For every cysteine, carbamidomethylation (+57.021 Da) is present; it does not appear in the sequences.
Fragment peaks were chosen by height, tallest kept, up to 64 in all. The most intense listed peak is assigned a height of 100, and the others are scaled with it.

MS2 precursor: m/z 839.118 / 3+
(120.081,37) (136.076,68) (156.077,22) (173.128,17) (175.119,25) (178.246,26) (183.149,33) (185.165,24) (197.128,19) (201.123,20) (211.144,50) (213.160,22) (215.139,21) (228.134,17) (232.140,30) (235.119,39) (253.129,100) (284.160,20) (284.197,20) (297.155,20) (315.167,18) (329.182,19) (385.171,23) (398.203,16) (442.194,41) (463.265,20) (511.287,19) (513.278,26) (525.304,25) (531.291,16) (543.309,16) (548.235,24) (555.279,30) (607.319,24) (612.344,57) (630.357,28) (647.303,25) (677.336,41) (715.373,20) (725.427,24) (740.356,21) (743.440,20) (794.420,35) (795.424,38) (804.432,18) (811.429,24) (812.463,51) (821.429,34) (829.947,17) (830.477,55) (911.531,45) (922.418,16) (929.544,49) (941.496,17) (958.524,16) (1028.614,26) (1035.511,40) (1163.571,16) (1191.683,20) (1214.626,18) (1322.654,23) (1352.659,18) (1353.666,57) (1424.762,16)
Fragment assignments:
136.076: immonium Y
175.119: y1
232.140: y2
284.197: internal IVA
297.155: b3-H2O
315.167: b3
329.182: internal LTN
385.171: internal PGTE
398.203: b4-H2O
511.287: b5-H2O
513.278: y5
548.235: internal PGTEY
612.344: y6
647.303: internal PGTEYV
725.427: y7
812.463: y8
821.429: y16-NH3++
829.947: y16++
911.531: y9
941.496: b9-NH3
958.524: b9
First choice: NSITLTNLTPGTEYVVSIVALN(-nh3)GR - 0.40
Neutral mass: 2514.332 Da

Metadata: Source species: Homo sapiens. Spatial proteomics of human lumbar intervertebral discs from a young and an aged cadaver, sampling 11 locations (outer and inner annulus fibrosus, nucleus pulposus and transition zone) across three disc levels to build a reference proteome and describe age-related changes. Digest: trypsin. The instrument in this experiment was Orbitrap Fusion Lumos; ions were fragmented by HCD.